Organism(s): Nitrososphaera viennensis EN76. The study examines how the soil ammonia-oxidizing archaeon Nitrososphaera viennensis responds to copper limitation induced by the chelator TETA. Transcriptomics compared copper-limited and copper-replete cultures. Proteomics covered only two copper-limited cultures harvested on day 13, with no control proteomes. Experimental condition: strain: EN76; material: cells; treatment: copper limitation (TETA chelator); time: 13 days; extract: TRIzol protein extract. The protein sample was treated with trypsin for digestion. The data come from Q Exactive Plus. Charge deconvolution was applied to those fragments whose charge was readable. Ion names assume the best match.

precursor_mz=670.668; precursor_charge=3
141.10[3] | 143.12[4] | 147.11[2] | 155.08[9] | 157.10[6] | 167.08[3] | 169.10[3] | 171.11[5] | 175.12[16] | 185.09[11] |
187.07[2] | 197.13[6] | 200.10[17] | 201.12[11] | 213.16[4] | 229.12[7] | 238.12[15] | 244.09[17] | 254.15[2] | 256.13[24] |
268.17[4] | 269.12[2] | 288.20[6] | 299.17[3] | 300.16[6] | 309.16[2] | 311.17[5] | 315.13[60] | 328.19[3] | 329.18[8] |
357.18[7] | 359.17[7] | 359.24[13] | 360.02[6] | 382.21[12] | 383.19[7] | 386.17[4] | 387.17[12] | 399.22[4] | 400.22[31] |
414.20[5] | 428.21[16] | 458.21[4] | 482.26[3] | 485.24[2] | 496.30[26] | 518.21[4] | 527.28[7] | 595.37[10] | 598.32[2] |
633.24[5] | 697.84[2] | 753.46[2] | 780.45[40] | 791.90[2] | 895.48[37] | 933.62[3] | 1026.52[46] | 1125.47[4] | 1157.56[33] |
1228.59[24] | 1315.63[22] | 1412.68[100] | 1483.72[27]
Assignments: 141.10: internal AP-CO; 143.12: internal VA-CO; 157.10: internal PS-CO; 167.08: internal PS-H2O; 169.10: internal AP; 171.11: internal VA; 175.12: y1; 185.09: internal PS; 187.07: internal AD; 200.10: b3; 201.12: internal DI-CO; 213.16: internal IV; 229.12: internal DI; 238.12: internal APS-H2O; 244.09: internal GAD; 256.13: internal APS; 268.17: internal VAP; 288.20: y2; 300.16: internal ADI; 315.13: b4; 328.19: internal DIV; 357.18: internal GADI; 359.24: y3; 382.21: y7-NH3²⁺; 387.17: internal PSAM; 399.22: internal ADIV; 400.22: a5; 428.21: b5; 496.30: y4; 518.21: internal PSAMM; 527.28: b6; 595.37: y5; 598.32: b7; 633.24: internal PSAMMD; 697.84: y13-H2O²⁺; 780.45: y7; 791.90: y15²⁺; 895.48: y8; 1026.52: y9; 1157.56: y10; 1228.59: y11; 1315.63: y12; 1412.68: y13; 1483.72: y14
First choice: AGADIVAPSAMMDGQVHAIR
Posterior probability: 99%
Alternatives: none
PTMs: none
Formula: C84H140N26O27S2
Theoretical neutral mass: 2008.9823 Da
Bond coverage: 16 of 19